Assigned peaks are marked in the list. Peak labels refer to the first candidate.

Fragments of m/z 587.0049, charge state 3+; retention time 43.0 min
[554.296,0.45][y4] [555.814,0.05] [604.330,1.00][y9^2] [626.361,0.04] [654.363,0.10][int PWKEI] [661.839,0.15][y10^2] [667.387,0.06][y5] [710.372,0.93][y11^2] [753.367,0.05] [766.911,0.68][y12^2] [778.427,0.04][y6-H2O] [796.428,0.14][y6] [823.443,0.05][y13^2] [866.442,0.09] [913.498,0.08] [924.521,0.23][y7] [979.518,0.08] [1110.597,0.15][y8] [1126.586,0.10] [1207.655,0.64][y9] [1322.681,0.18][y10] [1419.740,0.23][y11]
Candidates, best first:
* LLLPDPWKEIPYFK (strong, 90%)
PTMs: none
Formula: C89H131N17O20
Matched intensity: 91%
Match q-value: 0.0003

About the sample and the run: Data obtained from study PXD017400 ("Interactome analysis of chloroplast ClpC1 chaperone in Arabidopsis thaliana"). The sample was sourced from Arabidopsis thaliana. In vivo substrate trapping of the chloroplast chaperone CLPC1 in Arabidopsis thaliana. Rosette leaf extracts from plants expressing STREPII-tagged CLPC1 wild type or a Walker B trap mutant were affinity purified and analysed by gel-slice LC-MS/MS to find enriched interactors. Conditions of this sample: material: rosette leaf, StrepTactin affinity eluate. For digestion, trypsin was used. MS used: Q Exactive.